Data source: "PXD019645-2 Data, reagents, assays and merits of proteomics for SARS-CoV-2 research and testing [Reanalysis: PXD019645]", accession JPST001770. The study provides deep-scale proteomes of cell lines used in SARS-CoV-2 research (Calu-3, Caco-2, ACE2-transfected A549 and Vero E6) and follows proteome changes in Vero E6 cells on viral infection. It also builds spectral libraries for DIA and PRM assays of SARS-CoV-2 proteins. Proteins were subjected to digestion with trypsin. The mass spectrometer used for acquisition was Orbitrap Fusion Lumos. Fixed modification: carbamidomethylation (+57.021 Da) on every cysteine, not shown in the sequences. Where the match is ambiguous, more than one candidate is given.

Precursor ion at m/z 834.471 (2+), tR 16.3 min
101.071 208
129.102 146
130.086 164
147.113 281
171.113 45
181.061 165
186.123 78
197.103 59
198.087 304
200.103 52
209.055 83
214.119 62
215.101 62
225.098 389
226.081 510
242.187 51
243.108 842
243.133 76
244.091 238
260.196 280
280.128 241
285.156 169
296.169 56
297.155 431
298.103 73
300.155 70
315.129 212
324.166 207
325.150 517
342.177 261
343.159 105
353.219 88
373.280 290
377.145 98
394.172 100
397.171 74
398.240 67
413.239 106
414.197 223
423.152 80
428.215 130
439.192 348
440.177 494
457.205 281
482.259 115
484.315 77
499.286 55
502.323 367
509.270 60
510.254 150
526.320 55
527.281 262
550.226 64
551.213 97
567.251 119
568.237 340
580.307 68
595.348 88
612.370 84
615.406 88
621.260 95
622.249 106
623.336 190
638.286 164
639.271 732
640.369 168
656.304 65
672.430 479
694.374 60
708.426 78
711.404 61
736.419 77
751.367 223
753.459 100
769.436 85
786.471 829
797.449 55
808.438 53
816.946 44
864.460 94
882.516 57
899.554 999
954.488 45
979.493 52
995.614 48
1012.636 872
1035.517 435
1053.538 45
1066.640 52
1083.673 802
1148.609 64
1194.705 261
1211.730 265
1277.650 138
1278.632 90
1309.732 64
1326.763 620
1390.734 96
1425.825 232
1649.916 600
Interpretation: QNVDQALLNGLELLK (confident)
Mods: none; Intensity explained: 77%
Matched peaks: [(101.071, "a1"), (129.102, "y1-H2O"), (130.086, "y1-NH3"), (147.113, "y1"), (171.113, "internal-GL"), (186.123, "internal-NV-CO"), (200.103, "internal-QA"), (214.119, "internal-NV"), (215.101, "internal-VD"), (225.098, "b2-H2O"), (226.081, "b2-NH3"), (242.187, "y2-H2O"), (243.108, "b2"), (243.133, "internal-LE"), (244.091, "internal-DQ"), (260.196, "y2"), (285.156, "internal-LNG"), (300.155, "internal-GLE"), (315.129, "internal-DQA"), (324.166, "b3-H2O"), (325.150, "b3-NH3"), (342.177, "b3"), (343.159, "internal-VDQ"), (373.280, "y3"), (398.240, "internal-LLNG"), (413.239, "internal-GLEL"), (414.197, "internal-VDQA"), (428.215, "internal-DQAL"), (439.192, "b4-H2O"), (440.177, "b4-NH3"), (457.205, "b4"), (484.315, "y4-H2O"), (502.323, "y4"), (567.251, "b5-H2O"), (568.237, "b5-NH3"), (615.406, "y5"), (638.286, "b6-H2O"), (639.271, "b6-NH3"), (656.304, "b6"), (672.430, "y6"), (751.367, "b7-H2O"), (769.436, "y7-NH3"), (786.471, "y7"), (864.460, "b8-H2O"), (899.554, "y8"), (979.493, "b9-NH3"), (995.614, "y9-NH3"), (1012.636, "y9"), (1035.517, "b10-H2O"), (1053.538, "b10"), (1066.640, "y10-NH3"), (1083.673, "y10"), (1148.609, "b11-H2O"), (1194.705, "y11-NH3"), (1211.730, "y11"), (1277.650, "b12-H2O"), (1278.632, "b12-NH3"), (1309.732, "y12-NH3"), (1326.763, "y12"), (1390.734, "b13-H2O"), (1425.825, "y13")]